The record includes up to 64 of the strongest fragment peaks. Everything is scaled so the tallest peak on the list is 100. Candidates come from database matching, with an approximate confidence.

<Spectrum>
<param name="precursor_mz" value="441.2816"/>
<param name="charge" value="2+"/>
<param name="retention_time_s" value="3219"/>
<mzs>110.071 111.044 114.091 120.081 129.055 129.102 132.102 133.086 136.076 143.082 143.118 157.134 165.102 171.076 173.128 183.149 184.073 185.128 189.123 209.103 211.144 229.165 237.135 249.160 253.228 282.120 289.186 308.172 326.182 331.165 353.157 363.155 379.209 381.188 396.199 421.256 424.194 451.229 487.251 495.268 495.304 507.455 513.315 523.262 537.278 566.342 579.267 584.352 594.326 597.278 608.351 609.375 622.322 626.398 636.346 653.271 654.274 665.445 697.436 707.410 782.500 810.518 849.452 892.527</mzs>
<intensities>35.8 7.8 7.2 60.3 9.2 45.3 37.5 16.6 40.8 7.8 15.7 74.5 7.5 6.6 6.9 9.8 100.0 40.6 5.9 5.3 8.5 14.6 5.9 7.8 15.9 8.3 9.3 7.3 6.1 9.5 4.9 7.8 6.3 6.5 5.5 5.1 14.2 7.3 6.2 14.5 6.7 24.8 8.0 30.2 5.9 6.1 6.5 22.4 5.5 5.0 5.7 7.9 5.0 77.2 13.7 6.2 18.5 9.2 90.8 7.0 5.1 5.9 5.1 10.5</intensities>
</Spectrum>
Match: LALAPRALG (confidence 0.60); ALAPRALGL (confidence 0.20); anything else (confidence 0.20)
Different peptides fit this precursor.
Precursor neutral mass: 880.549 Da
Peak labels, assuming the first:
a2	157.134
b2	185.128
y2	189.123
y5	513.315
y6	584.352
y7	697.436

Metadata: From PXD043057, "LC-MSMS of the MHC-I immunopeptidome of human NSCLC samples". The origin of the sample is Homo sapiens. Conditions of this sample: material: lung tumor tissue; clinical group: non-small cell lung carcinoma; extract: MHC class I immunoprecipitation (W6/32), eluted peptides. No protease step here; the peptides were measured undigested. Spectrometer: orbitrap.